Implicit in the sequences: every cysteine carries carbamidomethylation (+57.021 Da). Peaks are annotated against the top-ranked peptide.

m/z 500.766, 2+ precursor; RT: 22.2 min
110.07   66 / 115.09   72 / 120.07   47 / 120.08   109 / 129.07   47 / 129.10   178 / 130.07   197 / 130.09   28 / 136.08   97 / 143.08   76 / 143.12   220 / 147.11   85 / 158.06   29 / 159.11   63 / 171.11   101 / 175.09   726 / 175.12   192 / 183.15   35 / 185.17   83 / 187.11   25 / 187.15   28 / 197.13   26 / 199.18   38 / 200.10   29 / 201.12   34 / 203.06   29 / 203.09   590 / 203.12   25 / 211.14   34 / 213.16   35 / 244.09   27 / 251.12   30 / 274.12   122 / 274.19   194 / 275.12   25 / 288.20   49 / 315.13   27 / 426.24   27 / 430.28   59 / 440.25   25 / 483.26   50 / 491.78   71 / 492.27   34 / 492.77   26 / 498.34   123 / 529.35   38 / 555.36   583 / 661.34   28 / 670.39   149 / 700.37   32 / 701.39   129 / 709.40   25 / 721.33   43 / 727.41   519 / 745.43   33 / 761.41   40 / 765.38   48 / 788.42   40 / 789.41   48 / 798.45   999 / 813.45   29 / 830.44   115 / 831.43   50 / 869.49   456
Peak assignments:
| m/z | ion |
|---|---|
| 175.12 | y1 |
| 288.20 | y2 |
| 498.34 | y4 |
| 555.36 | y5 |
| 670.39 | y6 |
| 727.41 | y7 |
| 798.45 | y8 |
| 869.49 | y9 |
| 203.09 | b2 |
| 274.12 | b3 |
| 709.40 | y7-H2O |
| 426.24 | y9-H2O(2+) |
| 175.09 | a2 |
| 115.09 | internal-AA-CO |
| 129.07 | internal-AG |
| 143.08 | internal-AA |
| 183.15 | internal-PL-CO |
| 200.10 | internal-AAG |
| 211.14 | internal-PL |
| 244.09 | internal-AGD |
Rank 1: MAAGDGPLLR (confidence 0.99)
Modifications: none | Molecular formula: C42H73N13O13S | Theoretical neutral mass: 999.5172 Da | Share of listed intensity explained: 64% | Bond coverage: 8 of 9 | Species: Scophthalmus maximus | Observed mass: 999.517 Da
Looks chimeric with: GLEGDVAIAR (2+, m/z 500.77): b2 171.11, y4 430.28, y5 529.35, y7 701.39, y8 830.44

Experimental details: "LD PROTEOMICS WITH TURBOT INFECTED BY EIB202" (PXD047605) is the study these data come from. Species of origin: Scophthalmus maximus. Experimental condition: material: liver lipid droplets; time: 48 hours post-injection; treatment: PBS injection (control). Digestion: trypsin. Spectra from Q Exactive HF, fragmentation method HCD.